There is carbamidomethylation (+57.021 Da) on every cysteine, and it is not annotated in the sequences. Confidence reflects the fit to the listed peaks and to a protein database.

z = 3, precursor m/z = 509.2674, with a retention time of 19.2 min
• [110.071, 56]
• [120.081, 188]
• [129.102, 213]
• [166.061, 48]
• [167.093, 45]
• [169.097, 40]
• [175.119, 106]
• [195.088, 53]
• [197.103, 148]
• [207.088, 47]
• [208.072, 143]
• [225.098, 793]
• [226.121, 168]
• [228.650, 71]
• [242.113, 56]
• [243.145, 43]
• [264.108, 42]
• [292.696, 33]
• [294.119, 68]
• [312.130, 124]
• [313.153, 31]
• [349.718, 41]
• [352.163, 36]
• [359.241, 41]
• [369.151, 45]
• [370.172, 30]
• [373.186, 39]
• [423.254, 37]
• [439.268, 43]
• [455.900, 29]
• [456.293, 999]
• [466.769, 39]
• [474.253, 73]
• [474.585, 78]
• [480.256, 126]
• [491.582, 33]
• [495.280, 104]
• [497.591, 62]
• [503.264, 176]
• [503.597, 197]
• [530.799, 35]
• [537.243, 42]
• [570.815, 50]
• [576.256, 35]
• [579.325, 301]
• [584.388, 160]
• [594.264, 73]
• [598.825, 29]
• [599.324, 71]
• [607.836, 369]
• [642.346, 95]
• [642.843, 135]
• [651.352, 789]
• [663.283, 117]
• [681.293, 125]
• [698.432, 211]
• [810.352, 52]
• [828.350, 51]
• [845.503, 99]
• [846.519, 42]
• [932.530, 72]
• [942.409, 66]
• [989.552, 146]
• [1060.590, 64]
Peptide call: SHSGPAGSFNKPAIR
Probability: 0.99
Chemical formula: C66H104N22O20; Monoisotopic mass: 1524.7797 Da; Mass error: +0.4 ppm; Bonds covered: 13 of 14; Residues the ladder does not order: A13-I14
Annotated peaks: imm(H) = 110.07, imm(F) = 120.08, PA internal = 169.10, y1 = 175.12, a2 = 197.10, b2-H2O = 207.09, b2 = 225.10, GPA internal = 226.12, y4^2 = 228.65, SGP internal = 242.11, NK internal = 243.15, y5^2 = 292.70, b3-H2O = 294.12, b3 = 312.13, SGPA internal = 313.15, y6^2 = 349.72, y3 = 359.24, b4 = 369.15, y7^2 = 423.25, y4-NH3 = 439.27, y4 = 456.29, y8^2 = 466.77, y14^3 = 480.26, y9^2 = 495.28, precursor-H2O^3 = 503.26, precursor-NH3^3 = 503.60, y10^2 = 530.80, b6 = 537.24, y11-NH3^2 = 570.82, b7-H2O = 576.26, y11^2 = 579.33, y5 = 584.39, b7 = 594.26, y12-H2O^2 = 598.83, y12-NH3^2 = 599.32, y12^2 = 607.84, y13-H2O^2 = 642.35, y13-NH3^2 = 642.84, y13^2 = 651.35, b8-H2O = 663.28, b8 = 681.29, y6 = 698.43, b9-H2O = 810.35, y7 = 845.50, y8 = 932.53, b10 = 942.41, y9 = 989.55, y10 = 1060.59

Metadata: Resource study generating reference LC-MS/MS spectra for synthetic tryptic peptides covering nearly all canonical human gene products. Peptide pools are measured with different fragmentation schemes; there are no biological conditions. Conditions of this sample: run type: standard. Dissociation method: HCD. The peptides are synthetic standards.